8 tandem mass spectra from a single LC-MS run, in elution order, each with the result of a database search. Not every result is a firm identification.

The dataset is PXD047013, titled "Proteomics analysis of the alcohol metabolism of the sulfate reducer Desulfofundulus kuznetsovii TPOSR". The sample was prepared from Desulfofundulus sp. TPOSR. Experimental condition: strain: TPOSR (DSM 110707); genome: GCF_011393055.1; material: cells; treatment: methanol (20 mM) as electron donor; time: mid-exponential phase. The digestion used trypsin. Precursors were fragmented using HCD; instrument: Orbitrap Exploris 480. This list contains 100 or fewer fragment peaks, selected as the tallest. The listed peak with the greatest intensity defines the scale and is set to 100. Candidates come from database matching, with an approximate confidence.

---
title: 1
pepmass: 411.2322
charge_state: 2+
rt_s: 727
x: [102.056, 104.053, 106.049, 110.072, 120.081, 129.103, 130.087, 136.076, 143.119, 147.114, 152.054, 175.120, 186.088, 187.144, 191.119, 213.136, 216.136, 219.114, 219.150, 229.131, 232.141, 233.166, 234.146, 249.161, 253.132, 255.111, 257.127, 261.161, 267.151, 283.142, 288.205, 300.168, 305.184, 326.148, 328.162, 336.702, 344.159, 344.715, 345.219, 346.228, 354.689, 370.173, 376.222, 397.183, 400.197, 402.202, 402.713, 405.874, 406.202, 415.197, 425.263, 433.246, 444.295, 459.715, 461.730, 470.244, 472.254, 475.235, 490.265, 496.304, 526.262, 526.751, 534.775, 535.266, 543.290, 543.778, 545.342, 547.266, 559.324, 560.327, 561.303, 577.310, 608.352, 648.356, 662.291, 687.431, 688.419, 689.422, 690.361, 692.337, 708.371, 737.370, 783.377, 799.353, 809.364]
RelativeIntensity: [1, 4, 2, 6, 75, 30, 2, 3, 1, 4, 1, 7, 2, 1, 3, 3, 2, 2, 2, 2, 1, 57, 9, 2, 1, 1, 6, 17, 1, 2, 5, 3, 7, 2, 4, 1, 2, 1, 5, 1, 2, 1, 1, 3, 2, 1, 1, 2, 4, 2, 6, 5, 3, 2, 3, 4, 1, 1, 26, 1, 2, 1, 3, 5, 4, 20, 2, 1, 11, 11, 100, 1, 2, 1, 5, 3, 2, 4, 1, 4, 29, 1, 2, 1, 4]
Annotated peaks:
y7: 561.303
F immonium: 120.081
a2: 233.166
y1-H2O: 129.103
y8: 708.371
y6: 490.265
b2: 261.161
y2: 234.146
y3: 305.184
AGGA internal: 257.127
y5: 433.246
y7-H2O: 543.290
y1: 147.114
FA-CO internal: 191.119
FA internal: 219.114
y8++: 354.689
AGG internal: 186.088
y2-H2O: 216.136
y1-NH3: 130.087
y4: 376.222
y8-H2O: 690.361
y6-H2O: 472.254
Suggested sequence: LFAGGAASK
Confidence: 99%
Neutral mass: 820.450 Da | Peptide ends: one end was not made by the enzyme | Residues whose order the peaks leave open: none

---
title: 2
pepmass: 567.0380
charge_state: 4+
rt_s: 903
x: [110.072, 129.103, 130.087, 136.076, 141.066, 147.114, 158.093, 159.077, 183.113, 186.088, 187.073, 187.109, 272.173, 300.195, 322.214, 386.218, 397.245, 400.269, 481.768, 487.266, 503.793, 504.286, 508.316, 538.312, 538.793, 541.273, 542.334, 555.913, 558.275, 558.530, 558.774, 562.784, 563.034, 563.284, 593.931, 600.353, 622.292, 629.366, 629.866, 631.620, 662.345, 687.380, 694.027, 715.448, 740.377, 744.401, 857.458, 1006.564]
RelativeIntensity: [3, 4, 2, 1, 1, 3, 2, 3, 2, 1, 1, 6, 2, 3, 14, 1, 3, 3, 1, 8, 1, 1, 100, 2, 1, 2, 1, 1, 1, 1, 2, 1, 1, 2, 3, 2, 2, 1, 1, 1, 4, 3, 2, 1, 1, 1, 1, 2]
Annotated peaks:
y1-H2O: 129.103
y1: 147.114
H immonium: 110.072
b15+++: 593.931
y17+++: 694.027
a2: 158.093
y1-NH3: 130.087
y9: 1006.564
precursor-NH3++++ 2nd isotope: 563.284
b14+++: 555.913
b16+++: 631.620
precursor-NH3++++ isotope: 563.034
precursor-NH3++++: 562.784
b2: 186.088
y9++: 503.793
y6: 715.448
Y immonium: 136.076
Suggested sequence: NATHDRTHYYPGHDNLLIK
Confidence: 85%
From protein: NADPH-dependent 2,4-dienoyl-CoA reductase, sulfur reductase (SAMN02745219_01747, A0A1M6GIJ0) | Neutral mass: 2264.123 Da | Peptide ends: one end was not made by the enzyme | Residues whose order the peaks leave open: N1-A2, T3-Y10, P11-H13

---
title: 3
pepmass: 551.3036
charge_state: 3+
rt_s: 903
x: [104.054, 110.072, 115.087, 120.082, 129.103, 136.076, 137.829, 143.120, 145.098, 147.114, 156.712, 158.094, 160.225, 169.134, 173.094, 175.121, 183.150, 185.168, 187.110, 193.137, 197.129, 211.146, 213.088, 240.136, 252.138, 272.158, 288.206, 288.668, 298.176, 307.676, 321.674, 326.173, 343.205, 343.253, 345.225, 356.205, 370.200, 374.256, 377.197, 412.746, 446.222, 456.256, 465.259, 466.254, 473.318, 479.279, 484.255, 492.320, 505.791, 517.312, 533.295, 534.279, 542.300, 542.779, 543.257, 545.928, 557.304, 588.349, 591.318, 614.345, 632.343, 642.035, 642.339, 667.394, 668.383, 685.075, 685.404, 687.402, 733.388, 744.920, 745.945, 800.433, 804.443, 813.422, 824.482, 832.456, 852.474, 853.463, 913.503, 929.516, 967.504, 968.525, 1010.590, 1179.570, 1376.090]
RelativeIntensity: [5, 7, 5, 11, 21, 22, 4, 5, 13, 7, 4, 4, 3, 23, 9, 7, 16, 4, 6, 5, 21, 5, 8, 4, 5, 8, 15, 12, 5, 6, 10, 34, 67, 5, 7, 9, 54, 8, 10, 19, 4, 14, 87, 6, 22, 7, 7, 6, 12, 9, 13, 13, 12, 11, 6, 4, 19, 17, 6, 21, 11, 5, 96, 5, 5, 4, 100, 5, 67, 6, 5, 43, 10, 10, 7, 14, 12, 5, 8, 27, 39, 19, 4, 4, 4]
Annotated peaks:
y6: 685.404
b6: 642.339
y6++: 343.205
b7++: 370.200
y7: 800.433
b9: 967.504
PID internal: 326.173
y4: 473.318
Y immonium: 136.076
y1-H2O: 129.103
a6: 614.345
y5: 588.349
PI-CO internal: 183.150
b8: 852.474
y9++: 505.791
b6++: 321.674
b3: 377.197
DP internal: 213.088
y3: 374.256
y8: 913.503
a8: 824.482
b9++: 484.255
y1: 147.114
y14++: 744.920
PPAPID internal: 591.318
y6-H2O: 667.394
PI internal: 211.146
y6-NH3: 668.383
b11: 1179.570
Suggested sequence: YGRPPAPIDPDVARK
Confidence: 99%
From protein: Oxaloacetate decarboxylase, alpha subunit (SAMN02745219_01775, A0A1M6GL86) | Neutral mass: 1650.889 Da | Peptide ends: one end was not made by the enzyme | Residues whose order the peaks leave open: G2-R3, P4-A6, A13-R14

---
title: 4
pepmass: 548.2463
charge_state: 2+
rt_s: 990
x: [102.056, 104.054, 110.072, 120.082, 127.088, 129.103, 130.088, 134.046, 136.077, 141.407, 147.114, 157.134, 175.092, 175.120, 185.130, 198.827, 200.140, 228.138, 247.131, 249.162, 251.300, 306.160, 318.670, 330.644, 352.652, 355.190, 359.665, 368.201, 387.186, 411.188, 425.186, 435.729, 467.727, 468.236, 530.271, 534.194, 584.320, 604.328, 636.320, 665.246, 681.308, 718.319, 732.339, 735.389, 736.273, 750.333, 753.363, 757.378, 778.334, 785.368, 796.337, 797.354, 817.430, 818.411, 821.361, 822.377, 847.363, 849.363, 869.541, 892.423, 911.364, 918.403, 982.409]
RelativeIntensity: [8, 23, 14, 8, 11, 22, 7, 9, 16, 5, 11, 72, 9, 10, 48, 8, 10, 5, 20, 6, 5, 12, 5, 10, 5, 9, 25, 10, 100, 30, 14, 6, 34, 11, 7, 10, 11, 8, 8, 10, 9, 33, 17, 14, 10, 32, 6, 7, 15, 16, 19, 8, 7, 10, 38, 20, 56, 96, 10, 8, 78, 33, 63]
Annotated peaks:
b7: 849.363
y7: 911.364
a2: 157.134
y8: 982.409
y7-CH4SO: 847.363
b2: 185.130
y8-CH4SO: 918.403
b6: 718.319
b6++: 359.665
M immonium: 104.054
y2: 247.131
y6: 796.337
y6-CH4SO: 732.339
b7-CH4SO: 785.368
y6-H2O: 778.334
b7++: 425.186
y1: 134.046
y5: 681.308
Suggested sequence: LADDRM[Oxidation]MID
Confidence: 98%
Neutral mass: 1094.478 Da | Peptide ends: one end was not made by the enzyme | Residues whose order the peaks leave open: R5-M6

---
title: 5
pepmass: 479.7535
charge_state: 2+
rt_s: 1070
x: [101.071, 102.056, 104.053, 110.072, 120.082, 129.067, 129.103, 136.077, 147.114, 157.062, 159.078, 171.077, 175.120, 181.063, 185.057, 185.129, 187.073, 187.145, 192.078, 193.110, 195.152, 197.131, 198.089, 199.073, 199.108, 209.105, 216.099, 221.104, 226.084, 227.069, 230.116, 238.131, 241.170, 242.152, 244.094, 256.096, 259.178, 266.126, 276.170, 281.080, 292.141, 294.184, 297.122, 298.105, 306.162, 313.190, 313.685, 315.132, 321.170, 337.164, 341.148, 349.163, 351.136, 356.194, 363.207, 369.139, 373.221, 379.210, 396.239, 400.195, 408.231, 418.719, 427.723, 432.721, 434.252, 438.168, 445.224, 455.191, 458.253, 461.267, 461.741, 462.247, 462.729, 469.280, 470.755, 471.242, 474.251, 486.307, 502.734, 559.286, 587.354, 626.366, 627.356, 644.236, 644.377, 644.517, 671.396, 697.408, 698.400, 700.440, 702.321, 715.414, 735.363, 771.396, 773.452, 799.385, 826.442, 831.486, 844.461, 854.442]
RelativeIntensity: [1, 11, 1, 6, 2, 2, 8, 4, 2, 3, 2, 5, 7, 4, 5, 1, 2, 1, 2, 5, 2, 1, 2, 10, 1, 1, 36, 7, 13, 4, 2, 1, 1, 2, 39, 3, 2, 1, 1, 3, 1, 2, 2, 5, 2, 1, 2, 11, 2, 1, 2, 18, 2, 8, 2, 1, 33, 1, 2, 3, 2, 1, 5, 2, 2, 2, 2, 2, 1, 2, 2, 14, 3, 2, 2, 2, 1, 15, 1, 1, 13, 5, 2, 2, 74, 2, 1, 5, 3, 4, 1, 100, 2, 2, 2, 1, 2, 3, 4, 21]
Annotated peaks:
y7: 715.414
y6: 644.377
b2: 244.094
a2: 216.099
y3: 373.221
y4: 486.307
y5: 587.354
b2-H2O: 226.084
b3: 315.132
E immonium: 102.056
y3-NH3: 356.194
y1: 175.120
y7-H2O: 697.408
b3-NH3: 298.105
y6-H2O: 626.366
y8: 844.461
b2-NH3: 227.069
y8-H2O: 826.442
AG internal: 129.067
GT internal: 159.078
precursor-NH3++: 471.242
y6-NH3: 627.356
b3-H2O: 297.122
y4-NH3: 469.280
y5++: 294.184
AGT internal: 230.116
y6-H2O++: 313.685
b5-H2O: 455.191
y2: 276.170
AG-CO internal: 101.071
PT internal: 199.108
Suggested sequence: NEAGTLPTR
Confidence: 99%
From protein: Aldehyde ferredoxin oxidoreductase (GFC01_00320, A0A6N7IN37) | Neutral mass: 957.492 Da | Peptide ends: one end was not made by the enzyme | Residues whose order the peaks leave open: none

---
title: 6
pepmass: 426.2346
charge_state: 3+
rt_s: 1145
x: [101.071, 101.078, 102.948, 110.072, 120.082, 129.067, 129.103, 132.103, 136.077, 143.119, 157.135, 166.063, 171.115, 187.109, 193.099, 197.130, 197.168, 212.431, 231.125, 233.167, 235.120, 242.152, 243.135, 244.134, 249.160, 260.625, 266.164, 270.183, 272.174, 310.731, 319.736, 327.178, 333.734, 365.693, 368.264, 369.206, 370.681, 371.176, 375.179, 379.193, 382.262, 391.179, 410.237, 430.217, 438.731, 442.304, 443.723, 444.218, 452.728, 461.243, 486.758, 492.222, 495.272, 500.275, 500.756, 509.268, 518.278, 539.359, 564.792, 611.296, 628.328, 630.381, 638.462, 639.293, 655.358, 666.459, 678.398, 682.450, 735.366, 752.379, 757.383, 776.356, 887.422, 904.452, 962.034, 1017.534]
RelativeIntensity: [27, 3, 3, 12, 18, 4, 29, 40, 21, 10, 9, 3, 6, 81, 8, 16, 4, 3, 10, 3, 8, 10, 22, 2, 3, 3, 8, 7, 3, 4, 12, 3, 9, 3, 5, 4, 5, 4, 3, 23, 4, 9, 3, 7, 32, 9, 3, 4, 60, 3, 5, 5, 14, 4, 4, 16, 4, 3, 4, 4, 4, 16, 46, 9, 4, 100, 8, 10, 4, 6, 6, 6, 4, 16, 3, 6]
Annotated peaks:
b7++: 452.728
y1: 132.103
Q immonium: 101.071
b6++: 379.193
y2-NH3: 243.135
F immonium: 120.082
b7: 904.452
b8++: 509.268
H immonium: 110.072
y2-H2O: 242.152
PHQEF internal: 639.293
b2: 266.164
PHQEFI internal: 752.379
b8: 1017.534
b6: 757.383
PHQE internal: 492.222
b6-NH3++: 370.681
b8-NH3++: 500.756
b7-NH3++: 444.218
b9-NH3++: 564.792
b4: 500.275
b7-NH3: 887.422
b5: 628.328
b7-H2O++: 443.723
Suggested sequence: KHPHQEFIQL
Confidence: 99%
Neutral mass: 1275.682 Da | Peptide ends: one end was not made by the enzyme | Residues whose order the peaks leave open: K1-H2, P3-H4

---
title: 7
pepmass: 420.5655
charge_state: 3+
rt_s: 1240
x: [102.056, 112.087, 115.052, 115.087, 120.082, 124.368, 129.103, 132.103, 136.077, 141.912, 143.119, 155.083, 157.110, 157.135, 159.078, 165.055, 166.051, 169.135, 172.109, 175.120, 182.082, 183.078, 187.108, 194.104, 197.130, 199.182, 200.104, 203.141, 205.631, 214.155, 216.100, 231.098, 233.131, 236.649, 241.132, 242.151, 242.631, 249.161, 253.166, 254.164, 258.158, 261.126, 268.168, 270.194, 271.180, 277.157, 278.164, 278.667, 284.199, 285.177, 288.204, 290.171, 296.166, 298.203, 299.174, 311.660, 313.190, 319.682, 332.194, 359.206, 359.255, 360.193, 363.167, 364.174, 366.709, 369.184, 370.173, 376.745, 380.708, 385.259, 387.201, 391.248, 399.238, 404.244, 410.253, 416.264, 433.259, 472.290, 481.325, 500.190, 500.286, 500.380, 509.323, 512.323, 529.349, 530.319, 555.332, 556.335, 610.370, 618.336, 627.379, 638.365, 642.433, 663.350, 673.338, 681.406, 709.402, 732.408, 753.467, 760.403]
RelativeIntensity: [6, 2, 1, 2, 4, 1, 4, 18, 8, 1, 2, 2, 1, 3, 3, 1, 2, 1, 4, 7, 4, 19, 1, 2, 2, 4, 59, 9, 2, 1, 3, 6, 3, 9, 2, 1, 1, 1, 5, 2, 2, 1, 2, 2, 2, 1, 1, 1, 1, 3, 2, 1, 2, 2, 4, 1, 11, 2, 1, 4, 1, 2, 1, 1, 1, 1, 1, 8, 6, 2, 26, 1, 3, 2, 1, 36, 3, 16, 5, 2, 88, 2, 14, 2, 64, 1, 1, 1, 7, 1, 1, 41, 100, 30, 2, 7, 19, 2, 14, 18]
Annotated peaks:
b4: 500.286
y5: 663.350
b3: 387.201
b6: 760.403
a4: 472.290
Y immonium: 136.077
b6++: 380.708
E immonium: 102.056
y2: 231.098
b5++: 299.174
a3: 359.206
YLR internal: 433.259
REL internal: 399.238
b2: 258.158
a6: 732.408
b2-NH3: 241.132
b3++: 194.104
R-NH3 immonium: 112.087
b3-NH3: 370.173
b5-H2O++: 290.171
Suggested sequence: TRELPYLRPD
Confidence: 75%
Other possibilities: TREIPYLRPD, probability 20%
Neutral mass: 1258.675 Da

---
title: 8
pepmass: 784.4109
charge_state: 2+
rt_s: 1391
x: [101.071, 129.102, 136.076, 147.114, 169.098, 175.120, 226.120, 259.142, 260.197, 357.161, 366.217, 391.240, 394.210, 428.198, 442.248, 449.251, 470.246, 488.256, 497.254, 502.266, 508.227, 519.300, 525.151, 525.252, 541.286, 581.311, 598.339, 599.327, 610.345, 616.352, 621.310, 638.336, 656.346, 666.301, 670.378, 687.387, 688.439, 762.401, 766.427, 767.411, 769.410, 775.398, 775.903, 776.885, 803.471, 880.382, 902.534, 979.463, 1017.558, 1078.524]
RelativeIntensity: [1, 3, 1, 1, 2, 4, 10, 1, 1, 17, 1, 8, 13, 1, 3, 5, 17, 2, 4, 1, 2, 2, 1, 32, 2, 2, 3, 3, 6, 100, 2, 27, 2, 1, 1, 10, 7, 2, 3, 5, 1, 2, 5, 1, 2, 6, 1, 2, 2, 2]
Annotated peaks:
y6: 688.439
b8: 880.382
precursor-NH3++: 775.903
y1: 175.120
precursor-H2O++: 775.398
y9: 1017.558
b10: 1078.524
b9: 979.463
y7: 803.471
y8: 902.534
Y immonium: 136.076
y2-NH3: 259.142
Suggested sequence: SSGYRDVDVVLTTR
Confidence: 90%
From protein: NAD(P)-dependent iron-only hydrogenase catalytic subunit (SAMN02745219_01250, A0A1M6EME0) | Neutral mass: 1566.807 Da | Peptide ends: one end was not made by the enzyme | Residues whose order the peaks leave open: S1-R5, L11-T13